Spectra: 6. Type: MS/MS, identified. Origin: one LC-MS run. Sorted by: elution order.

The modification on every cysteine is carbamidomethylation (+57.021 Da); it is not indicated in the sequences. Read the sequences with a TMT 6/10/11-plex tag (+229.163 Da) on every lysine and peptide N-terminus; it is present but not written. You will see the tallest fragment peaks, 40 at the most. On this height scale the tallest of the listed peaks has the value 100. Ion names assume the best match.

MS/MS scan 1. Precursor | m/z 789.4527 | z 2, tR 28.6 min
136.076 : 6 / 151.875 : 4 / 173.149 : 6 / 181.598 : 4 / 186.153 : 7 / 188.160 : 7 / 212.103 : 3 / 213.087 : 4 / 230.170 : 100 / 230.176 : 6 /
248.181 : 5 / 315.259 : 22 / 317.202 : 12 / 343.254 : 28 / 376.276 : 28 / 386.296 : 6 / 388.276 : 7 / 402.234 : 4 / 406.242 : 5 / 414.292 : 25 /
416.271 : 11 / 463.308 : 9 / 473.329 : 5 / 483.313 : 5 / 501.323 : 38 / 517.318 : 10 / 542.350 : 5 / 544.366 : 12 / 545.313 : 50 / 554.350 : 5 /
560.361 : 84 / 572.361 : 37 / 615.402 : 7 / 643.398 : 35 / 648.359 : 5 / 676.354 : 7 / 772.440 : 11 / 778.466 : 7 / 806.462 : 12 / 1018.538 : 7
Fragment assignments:
- y(1), 376.276
- y(2), 463.308
- y(3), 560.361
- y(5), 772.440
- b(1), 343.254
- b(2), 414.292
- b(3), 501.323
- b(4), 572.361
- b(5), 643.398
- b(6), 806.462
- b(8), 1018.538
- y(3)-H2O, 542.350
- b(3)-H2O, 483.313
- b(4)-H2O, 554.350
- a(1), 315.259
- a(2), 386.296
- a(3), 473.329
- a(4), 544.366
- a(5), 615.402
- a(6), 778.466
- internal-PD, 213.087
- Y immonium, 136.076
- cleaved tag, 230.170
Best candidate: LASAAYPDPSK 99%
Modifications: only the fixed ones
Calculated monoisotopic mass: 1576.8867 Da
Matched intensity: 76%
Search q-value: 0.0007
Organism: Rattus norvegicus

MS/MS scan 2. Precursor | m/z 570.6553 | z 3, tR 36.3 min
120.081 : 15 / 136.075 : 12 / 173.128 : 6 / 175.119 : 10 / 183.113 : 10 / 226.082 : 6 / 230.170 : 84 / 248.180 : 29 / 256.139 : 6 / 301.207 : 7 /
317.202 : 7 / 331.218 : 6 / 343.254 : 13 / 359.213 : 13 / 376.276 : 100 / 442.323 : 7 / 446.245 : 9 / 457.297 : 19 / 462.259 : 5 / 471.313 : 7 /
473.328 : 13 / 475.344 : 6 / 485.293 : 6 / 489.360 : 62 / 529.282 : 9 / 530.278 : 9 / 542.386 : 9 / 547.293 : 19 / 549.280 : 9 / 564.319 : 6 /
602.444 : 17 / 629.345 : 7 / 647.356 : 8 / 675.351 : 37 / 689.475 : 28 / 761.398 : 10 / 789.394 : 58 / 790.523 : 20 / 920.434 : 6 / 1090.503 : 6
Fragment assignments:
- y(1), 376.276
- y(2), 489.360
- y(3), 602.444
- y(4), 689.475
- y(5), 790.523
- b(1), 359.213
- b(2), 446.245
- b(3), 547.293
- b(4), 675.351
- b(5), 789.394
- b(6), 920.434
- b(3)-H2O, 529.282
- b(8)-H2O, 1090.503
- a(1), 331.218
- a(4), 647.356
- a(5), 761.398
- cleaved tag, 230.170
Best candidate: ESTQNMTSLLK 99%
Modifications: only the fixed ones
Calculated monoisotopic mass: 1708.9435 Da
Matched intensity: 69%
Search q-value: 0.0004

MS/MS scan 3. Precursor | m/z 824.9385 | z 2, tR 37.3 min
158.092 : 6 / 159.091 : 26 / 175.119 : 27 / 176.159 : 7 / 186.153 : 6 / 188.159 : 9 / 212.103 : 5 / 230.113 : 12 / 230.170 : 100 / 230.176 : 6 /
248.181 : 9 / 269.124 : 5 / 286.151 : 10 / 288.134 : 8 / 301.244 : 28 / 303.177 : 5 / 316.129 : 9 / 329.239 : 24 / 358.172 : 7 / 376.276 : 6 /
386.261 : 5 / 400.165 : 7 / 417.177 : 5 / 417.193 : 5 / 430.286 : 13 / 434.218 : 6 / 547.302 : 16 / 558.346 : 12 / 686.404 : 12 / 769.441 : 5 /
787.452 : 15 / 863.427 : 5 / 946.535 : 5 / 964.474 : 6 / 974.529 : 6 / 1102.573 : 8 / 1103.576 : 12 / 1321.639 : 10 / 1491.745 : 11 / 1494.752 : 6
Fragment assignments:
- y(1), 175.119
- y(2), 303.177
- y(3), 434.218
- y(4), 547.302
- b(1), 329.239
- b(2), 430.286
- b(3), 558.346
- b(4), 686.404
- b(5), 787.452
- b(7), 1102.573
- y(1)-NH3, 158.092
- y(2)-NH3, 286.151
- y(3)-NH3, 417.193
- b(5)-H2O, 769.441
- a(1), 301.244
- internal-TQ-H2O, 212.103
- internal-TQ, 230.113
- internal-TW, 288.134
- internal-WE, 316.129
- internal-TQQ, 358.172
- internal-TWE, 417.177
- W immonium, 159.091
- cleaved tag, 230.170
Best candidate: VTQQTWEIMQR 99%
Modifications: only the fixed ones
Calculated monoisotopic mass: 1647.8606 Da
Matched intensity: 75%
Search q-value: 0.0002

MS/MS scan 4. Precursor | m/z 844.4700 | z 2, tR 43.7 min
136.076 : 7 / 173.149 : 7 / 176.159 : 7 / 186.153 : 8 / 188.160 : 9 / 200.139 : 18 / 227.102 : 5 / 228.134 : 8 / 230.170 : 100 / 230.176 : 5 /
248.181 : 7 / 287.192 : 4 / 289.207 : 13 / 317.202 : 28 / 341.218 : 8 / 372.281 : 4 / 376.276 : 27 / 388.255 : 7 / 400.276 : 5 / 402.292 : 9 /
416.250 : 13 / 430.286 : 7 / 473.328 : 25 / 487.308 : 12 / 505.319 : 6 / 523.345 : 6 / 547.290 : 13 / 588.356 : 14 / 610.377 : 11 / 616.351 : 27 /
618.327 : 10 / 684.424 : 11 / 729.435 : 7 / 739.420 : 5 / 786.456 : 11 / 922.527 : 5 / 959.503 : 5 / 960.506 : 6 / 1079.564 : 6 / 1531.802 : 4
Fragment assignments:
- y(1), 376.276
- y(2), 523.345
- y(3), 610.377
- y(4), 739.420
- y(6), 959.503
- b(1), 317.202
- b(2), 430.286
- b(3), 487.308
- b(4), 616.351
- b(5), 729.435
- b(6), 786.456
- a(1), 289.207
- a(2), 402.292
- a(4), 588.356
- Y immonium, 136.076
- cleaved tag, 230.170
- y(6) iso1, 960.506
Best candidate: SLGELGYESFK 99%
Modifications: only the fixed ones
Calculated monoisotopic mass: 1686.9234 Da
Matched intensity: 60%
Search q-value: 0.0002
Organism: Rattus norvegicus

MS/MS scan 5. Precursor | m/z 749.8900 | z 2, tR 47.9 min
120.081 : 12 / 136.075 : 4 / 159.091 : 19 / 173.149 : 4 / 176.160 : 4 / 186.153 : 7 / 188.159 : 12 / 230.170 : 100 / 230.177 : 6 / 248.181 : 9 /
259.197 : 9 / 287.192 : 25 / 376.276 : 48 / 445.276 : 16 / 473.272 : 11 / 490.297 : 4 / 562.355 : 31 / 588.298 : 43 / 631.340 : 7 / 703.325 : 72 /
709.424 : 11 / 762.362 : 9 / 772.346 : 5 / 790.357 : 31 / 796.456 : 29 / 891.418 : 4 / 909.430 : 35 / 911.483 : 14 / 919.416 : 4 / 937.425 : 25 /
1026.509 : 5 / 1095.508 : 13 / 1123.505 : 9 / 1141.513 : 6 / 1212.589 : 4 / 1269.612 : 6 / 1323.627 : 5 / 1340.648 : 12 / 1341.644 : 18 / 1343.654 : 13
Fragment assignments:
- y(1), 376.276
- y(2), 562.355
- y(3), 709.424
- y(4), 796.456
- y(5), 911.483
- y(6), 1026.509
- y(7), 1212.589
- b(1), 287.192
- b(2), 473.272
- b(3), 588.298
- b(4), 703.325
- b(5), 790.357
- b(6), 937.425
- b(7), 1123.505
- b(5)-H2O, 772.346
- b(6)-H2O, 919.416
- a(1), 259.197
- a(2), 445.276
- a(5), 762.362
- a(6), 909.430
- a(7), 1095.508
- F immonium, 120.081
- W immonium, 159.091
- cleaved tag, 230.170
Best candidate: GWDDSFWK 99%
Modifications: only the fixed ones
Calculated monoisotopic mass: 1497.7658 Da
Matched intensity: 83%
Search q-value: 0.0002
Organism: Rattus norvegicus

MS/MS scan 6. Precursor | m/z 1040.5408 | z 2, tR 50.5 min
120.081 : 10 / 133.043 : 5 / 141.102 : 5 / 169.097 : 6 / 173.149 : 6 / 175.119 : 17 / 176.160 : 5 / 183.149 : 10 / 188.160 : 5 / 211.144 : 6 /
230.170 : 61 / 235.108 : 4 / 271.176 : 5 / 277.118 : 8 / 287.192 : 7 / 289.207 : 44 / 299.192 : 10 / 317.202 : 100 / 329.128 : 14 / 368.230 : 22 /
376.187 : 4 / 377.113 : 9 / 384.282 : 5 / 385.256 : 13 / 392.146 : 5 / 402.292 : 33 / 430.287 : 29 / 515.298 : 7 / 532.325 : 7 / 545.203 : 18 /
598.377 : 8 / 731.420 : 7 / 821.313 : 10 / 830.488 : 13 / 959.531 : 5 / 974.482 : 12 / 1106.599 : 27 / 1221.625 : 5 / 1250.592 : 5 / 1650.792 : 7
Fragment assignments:
- y(1), 175.119
- y(3), 385.256
- y(4), 532.325
- y(6), 731.420
- y(7), 830.488
- y(8), 959.531
- y(9), 1106.599
- y(10), 1221.625
- y(14), 1650.792
- b(1), 317.202
- b(2), 430.287
- b(4), 598.377
- b(7), 974.482
- b(9), 1250.592
- y(2)-NH3, 271.176
- y(3)-NH3, 368.230
- y(4)-NH3, 515.298
- a(1), 289.207
- a(2), 402.292
- internal-PA-CO, 141.102
- internal-PA, 169.097
- internal-IP-CO, 183.149
- internal-IP, 211.144
- internal-FE, 277.118
- internal-PAC, 329.128
- internal-FEV, 376.187
- internal-CTD, 377.113
- internal-DFE, 392.146
- internal-PACTD, 545.203
- F immonium, 120.081
- C(cam) immonium, 133.043
- cleaved tag, 230.170
Best candidate: SIPACTDFEVAQFPLR 99%
Modifications: only the fixed ones
Calculated monoisotopic mass: 2079.0662 Da
Matched intensity: 91%
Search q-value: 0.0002
Organism: Rattus norvegicus

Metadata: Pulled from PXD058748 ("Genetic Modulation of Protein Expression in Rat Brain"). The sample was sourced from Rattus norvegicus. Peptides were generated by digestion with trypsin. Instrument = Orbitrap Fusion; fragmentation = HCD.